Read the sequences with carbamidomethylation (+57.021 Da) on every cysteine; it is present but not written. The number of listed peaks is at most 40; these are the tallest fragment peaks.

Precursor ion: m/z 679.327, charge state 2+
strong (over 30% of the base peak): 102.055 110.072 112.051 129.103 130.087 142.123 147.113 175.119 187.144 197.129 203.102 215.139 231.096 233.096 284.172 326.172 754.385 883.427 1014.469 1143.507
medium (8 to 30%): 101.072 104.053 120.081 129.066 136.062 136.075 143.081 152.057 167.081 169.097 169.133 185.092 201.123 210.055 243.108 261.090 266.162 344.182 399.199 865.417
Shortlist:
1. LTEMEGGQIDHK 0.99
Elemental formula: C56H92N16O21S
Calculated monoisotopic mass: 1356.6344 Da
Protein match: Mitochondrial proton/calcium exchanger protein (letm-1, Q9XVM0)
Protein positions: 393-404
Taxon: Caenorhabditis elegans
Order not shown by the fragments: L1-T2, G6-I9
Annotation: 147.113 y1 | 284.172 y2 | 399.199 y3 | 754.385 y7 | 883.427 y8 | 1014.469 y9 | 1143.507 y10 | 215.139 b2 | 344.182 b3 | 129.103 y1-H2O | 130.087 y1-NH3 | 266.162 y2-H2O | 865.417 y8-H2O | 197.129 b2-H2O | 326.172 b3-H2O | 187.144 a2 | 203.102 int TE-CO | 231.096 int TE | 233.096 int EM-CO | 243.108 int GGQ | 261.090 int EM | 101.072 imm(Q) | 102.055 imm(E) | 104.053 imm(M) | 110.072 imm(H)

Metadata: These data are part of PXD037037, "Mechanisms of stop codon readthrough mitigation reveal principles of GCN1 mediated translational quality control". Organisms in this study: Caenorhabditis elegans and Homo sapiens. Peptides were produced with trypsin as the protease. Instrument used: Q Exactive HF. Fragmentation used: HCD.